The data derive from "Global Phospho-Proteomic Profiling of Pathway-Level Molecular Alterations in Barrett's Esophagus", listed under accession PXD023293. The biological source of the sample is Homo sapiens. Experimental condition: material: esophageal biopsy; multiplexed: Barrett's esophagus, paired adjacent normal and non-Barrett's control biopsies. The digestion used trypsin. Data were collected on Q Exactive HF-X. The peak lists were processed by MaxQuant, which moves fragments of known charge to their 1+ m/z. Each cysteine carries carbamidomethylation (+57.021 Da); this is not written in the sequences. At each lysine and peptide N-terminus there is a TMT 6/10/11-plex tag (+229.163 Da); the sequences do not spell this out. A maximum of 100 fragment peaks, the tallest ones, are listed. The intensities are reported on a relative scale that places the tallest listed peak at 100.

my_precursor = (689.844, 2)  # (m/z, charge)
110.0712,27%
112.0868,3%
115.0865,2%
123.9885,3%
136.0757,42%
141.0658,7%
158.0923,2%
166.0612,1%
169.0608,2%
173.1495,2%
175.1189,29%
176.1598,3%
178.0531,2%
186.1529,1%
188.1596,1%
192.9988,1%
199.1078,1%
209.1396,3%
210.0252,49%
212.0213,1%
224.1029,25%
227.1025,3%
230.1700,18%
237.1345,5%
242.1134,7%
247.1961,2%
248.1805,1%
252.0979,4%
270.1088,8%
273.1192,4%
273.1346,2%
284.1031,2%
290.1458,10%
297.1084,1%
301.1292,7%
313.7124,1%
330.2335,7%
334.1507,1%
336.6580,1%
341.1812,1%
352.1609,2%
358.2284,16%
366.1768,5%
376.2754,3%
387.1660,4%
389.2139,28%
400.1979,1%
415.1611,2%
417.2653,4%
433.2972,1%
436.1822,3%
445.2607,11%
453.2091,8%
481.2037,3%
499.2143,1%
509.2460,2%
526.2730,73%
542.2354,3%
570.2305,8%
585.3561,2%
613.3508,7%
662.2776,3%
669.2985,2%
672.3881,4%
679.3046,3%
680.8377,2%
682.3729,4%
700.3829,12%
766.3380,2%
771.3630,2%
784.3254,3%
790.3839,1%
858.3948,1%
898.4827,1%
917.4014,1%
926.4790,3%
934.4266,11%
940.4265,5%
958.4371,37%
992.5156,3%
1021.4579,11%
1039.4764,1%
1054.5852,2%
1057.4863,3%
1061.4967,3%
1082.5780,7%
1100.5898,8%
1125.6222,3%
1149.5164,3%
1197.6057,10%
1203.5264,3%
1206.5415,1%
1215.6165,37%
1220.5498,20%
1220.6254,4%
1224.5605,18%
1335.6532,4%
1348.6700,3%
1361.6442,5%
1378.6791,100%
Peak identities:
1378.68  precursor
136.08  immonium Y
230.17  cleaved tag
358.23  b1
700.38  b5
445.26  b2
1021.46  y9
934.43  y8
1197.61  b9
453.21  y3
330.23  a1
613.35  b4
1082.58  b8
672.39  a5
417.27  a2
682.37  b5-H2O
926.48  b7
662.28  y5-NH3
679.30  y5
436.18  y3-NH3
112.09  immonium R-NH3
680.84  precursor-H2O^2
585.36  a4
766.34  y6
1054.59  a8
297.11  y2
917.40  y8-NH3
898.48  a7
Best hit: QSPASPERDY
Chance of being right: 0.99
Could also be: none found
Modified residues: only the fixed ones
Explained intensity: 36%
Cleavages seen: 7 of 9
Measured neutral mass: 1377.673 Da